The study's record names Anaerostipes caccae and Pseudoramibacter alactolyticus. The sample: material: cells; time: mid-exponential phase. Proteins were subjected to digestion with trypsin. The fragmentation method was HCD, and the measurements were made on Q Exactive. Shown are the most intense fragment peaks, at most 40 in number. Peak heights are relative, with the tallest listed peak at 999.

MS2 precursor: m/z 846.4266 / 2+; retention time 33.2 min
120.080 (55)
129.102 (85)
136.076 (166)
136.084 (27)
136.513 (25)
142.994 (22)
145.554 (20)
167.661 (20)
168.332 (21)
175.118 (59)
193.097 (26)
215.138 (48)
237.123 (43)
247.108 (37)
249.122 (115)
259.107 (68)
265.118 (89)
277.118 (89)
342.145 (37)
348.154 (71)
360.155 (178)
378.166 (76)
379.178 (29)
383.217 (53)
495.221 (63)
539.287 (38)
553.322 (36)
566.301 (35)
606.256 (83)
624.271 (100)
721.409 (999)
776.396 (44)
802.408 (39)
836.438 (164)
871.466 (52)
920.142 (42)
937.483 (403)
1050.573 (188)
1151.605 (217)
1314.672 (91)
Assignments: imm(F) = 120.080, imm(Y) = 136.076, y1 = 175.118, TI internal = 215.138, TY-CO internal = 237.123, TY-H2O internal = 247.108, a2 = 249.122, b2-H2O = 259.107, TY internal = 265.118, b2 = 277.118, b3-H2O = 360.155, b3 = 378.166, y3 = 383.217, y5 = 553.322, b5-H2O = 624.271, y7 = 721.409, y8 = 836.438, y9 = 937.483, y10 = 1050.573, y11 = 1151.605, y12 = 1314.672
Top hit: EFTYTITDPAGIHAR
P(correct): 99%
Mods: none
Precursor error: +4.2 ppm
Backbone bonds with an ion: 10 of 14
Protein: Phosphocarrier, HPr family (HMP0721_0030, E6MDE8)
Protein positions: 3-17
Taxon: Pseudoramibacter alactolyticus
Precursor neutral mass: 1690.839 Da